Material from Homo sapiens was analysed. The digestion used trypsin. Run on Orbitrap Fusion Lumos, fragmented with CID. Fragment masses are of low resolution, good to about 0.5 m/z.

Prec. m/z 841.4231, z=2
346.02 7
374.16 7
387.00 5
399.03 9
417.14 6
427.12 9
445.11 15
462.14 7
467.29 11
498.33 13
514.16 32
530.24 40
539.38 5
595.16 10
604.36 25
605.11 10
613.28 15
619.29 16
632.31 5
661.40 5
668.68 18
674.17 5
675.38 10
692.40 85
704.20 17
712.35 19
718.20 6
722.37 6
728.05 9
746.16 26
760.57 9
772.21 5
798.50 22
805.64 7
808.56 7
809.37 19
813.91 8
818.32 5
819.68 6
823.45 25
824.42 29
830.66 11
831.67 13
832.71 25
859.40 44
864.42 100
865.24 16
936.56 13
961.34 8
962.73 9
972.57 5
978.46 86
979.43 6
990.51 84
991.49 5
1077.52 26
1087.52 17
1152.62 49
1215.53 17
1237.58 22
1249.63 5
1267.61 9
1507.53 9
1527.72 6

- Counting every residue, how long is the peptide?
  The peptide is 13 residues long.

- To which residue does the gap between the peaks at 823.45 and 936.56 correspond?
  Here the gap is 113.11, a match for leucine or isoleucine (L/I) with its residue mass of 113.08.

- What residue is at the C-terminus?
  That is arginine (R).

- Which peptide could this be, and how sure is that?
  [+229.1629]-NADSELMPPPPER [firm, 99%]

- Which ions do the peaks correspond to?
  498.33 y4, 530.24 b3, 675.38 y6-NH3, 692.40 y6, 823.45 y7, 832.71 precursor-H2O++, 859.40 b6, 936.56 y8, 972.57 b7-H2O, 990.51 b7, 991.49 b7 M+1, 1087.52 b8, 1152.62 y10, 1249.63 y11-H2O, 1267.61 y11

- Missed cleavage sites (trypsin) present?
  None were missed.

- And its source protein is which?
  Telomerase Cajal body protein 1 (WRAP53, Q9BUR4), residues 35 to 47.

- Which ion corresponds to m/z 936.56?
  m/z 936.56: y8, the last 8 residues (LMPPPPER), charge 1+.